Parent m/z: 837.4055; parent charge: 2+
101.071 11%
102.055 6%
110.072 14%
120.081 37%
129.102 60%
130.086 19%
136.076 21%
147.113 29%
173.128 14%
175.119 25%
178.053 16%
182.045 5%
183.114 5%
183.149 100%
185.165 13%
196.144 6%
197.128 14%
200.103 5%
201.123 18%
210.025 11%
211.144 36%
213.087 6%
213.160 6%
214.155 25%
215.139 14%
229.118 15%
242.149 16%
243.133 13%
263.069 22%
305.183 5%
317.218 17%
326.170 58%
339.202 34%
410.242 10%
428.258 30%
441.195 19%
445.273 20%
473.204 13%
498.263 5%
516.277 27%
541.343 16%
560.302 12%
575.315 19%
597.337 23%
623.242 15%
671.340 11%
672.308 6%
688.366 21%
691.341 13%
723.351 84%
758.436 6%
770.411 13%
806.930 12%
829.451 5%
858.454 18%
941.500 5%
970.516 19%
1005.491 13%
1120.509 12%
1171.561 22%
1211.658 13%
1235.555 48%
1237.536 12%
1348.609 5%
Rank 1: LDPIDDM[Oxidation]GIQDQGLK
Match confidence: confident
Modified residues: oxidation on M7
Theoretical neutral mass: 1672.7978 Da
Error: -0.8 ppm
Matched intensity: 44%
Source protein: Exosome RNA helicase MTR4 (MTREX, P42285)
Location: 777-791
Protein's organism: Homo sapiens
Precursor neutral mass: 1672.796 Da
Peak assignments: 147.113 [y1]; 317.218 [y3]; 445.273 [y4]; 560.302 [y5]; 688.366 [y6]; 858.454 [y8]; 1005.491 [y9]; 1120.509 [y10]; 1235.555 [y11]; 723.351 [y13^2+]; 229.118 [b2]; 326.170 [b3]; 129.102 [y1-18]; 130.086 [y1-17]; 428.258 [y4-17]; 671.340 [y6-17]; 941.500 [y9-64]; 1171.561 [y11-64]; 201.123 [a2]; 441.195 [int DPID]; 101.071 [imm Q]

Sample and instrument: The sample was taken from Homo sapiens. Sample conditions: strain: primary erythroid progenitor (CFU-E) cells; material: whole cell lysate; clinical group: healthy donor; treatment: unstimulated, growth factor deprived; method: label-free LC-MS/MS, Q Exactive. Fragmentation used: HCD.